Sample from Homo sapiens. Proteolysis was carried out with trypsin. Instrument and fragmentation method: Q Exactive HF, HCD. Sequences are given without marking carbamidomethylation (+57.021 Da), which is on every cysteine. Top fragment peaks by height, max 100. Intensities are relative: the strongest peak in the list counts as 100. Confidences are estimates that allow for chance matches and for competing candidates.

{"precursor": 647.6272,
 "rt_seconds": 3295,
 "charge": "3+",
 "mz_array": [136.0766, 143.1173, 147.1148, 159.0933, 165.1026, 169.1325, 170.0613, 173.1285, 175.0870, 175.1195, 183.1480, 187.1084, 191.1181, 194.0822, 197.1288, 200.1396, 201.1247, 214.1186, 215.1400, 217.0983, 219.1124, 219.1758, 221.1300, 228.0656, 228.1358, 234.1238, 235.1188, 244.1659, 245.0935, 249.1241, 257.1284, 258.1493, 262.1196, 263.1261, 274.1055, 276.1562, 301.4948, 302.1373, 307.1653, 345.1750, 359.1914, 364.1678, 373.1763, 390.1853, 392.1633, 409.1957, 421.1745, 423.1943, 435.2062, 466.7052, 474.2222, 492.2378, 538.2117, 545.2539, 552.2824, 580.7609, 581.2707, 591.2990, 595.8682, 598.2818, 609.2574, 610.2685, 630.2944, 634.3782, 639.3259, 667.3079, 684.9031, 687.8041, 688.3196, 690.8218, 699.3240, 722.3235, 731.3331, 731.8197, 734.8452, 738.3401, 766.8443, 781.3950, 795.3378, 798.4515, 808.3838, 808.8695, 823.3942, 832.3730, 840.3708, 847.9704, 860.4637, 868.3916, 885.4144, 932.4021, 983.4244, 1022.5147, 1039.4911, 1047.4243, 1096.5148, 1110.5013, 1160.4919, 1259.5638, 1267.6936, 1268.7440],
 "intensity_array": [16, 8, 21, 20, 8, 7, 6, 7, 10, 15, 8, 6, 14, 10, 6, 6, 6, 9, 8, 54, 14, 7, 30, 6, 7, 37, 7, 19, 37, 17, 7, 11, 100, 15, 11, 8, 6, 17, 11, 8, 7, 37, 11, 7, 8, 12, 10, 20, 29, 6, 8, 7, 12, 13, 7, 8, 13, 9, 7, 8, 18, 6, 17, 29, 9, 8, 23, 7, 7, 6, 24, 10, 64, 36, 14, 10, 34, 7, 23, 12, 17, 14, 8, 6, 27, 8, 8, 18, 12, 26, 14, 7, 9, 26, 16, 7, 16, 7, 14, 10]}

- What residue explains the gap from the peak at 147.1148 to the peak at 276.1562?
  gap=129.0414; residue=glutamate (E); residue mass=129.0426

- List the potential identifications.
  FNFASDVLDHWADM(ox)EK (0.99)

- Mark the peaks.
  y1 = 147.1148 | imm(W) = 159.0933 | a2 = 234.1238 | b2-NH3 = 245.0935 | y2-H2O = 258.1493 | b2 = 262.1196 | internal-ASD = 274.1055 | y2 = 276.1562 | internal-SDV = 302.1373 | y3-CH4SO = 359.1914 | internal-ASDV = 373.1763 | b3-NH3 = 392.1633 | internal-FASD = 421.1745 | y3 = 423.1943 | y7++ = 466.7052 | y4-CH4SO = 474.2222 | y4 = 538.2117 | y9++ = 580.7609 | y5 = 609.2574 | y10++ = 630.2944 | y11++ = 687.8041 | y12-CH4SO++ = 699.3240 | y12-H2O++ = 722.3235 | y12++ = 731.3331 | y13-CH4SO++ = 734.8452 | y13++ = 766.8443 | y6 = 795.3378 | y14++ = 840.3708 | y7 = 932.4021 | y8-CH4SO = 983.4244 | y8 = 1047.4243 | y9-CH4SO = 1096.5148 | y9 = 1160.4919 | y10 = 1259.5638

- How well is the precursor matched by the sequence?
  Compared with the calculated m/z (647.6210), the error amounts to +9.6 ppm.